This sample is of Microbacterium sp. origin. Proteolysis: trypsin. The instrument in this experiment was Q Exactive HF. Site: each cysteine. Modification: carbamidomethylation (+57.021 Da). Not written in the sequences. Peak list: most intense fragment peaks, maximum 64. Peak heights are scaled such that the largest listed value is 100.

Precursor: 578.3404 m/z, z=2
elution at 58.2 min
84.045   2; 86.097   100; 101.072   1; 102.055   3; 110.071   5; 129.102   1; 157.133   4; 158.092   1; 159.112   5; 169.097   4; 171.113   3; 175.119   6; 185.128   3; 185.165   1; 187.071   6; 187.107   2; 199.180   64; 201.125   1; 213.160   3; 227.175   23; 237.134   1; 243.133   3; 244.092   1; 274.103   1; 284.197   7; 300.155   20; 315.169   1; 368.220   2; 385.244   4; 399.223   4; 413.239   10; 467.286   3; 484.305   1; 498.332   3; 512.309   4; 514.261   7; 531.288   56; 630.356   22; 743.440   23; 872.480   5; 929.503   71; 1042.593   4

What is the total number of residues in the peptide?
Its length is 11 residues.

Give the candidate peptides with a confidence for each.
LLGELVPTGTR (prob. 99%)

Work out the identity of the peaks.
86.097 is Imm-L/I, 929.503 is y9, 199.180 is a2, 531.288 is y5, 227.175 is b2, 743.440 is y7, 630.356 is y6, 300.155 is LGE internal, 413.239 is b4, 284.197 is b3, 514.261 is y5-17, 175.119 is y1, 187.071 is GE internal, 872.480 is y8, 399.223 is GELV internal, 1042.593 is y10, 385.244 is a4, 102.055 is Imm-E, 243.133 is EL internal, 171.113 is LG internal, 213.160 is LV internal, 84.045 is Imm-E-18, 185.165 is LV-28 internal, 158.092 is y1-17

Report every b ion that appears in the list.
b2, b3 and b4.

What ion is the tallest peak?
Peak at m/z 86.097, assigned Imm-L/I: the immonium ion of leucine or isoleucine.

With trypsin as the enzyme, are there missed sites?
The peptide contains none.

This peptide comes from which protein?
Cell division protein ZapE (zapE, A0ACD4BBT9, Microbacterium maritypicum), residues 163 to 173; the same sequence is also encoded elsewhere (other genes: 1).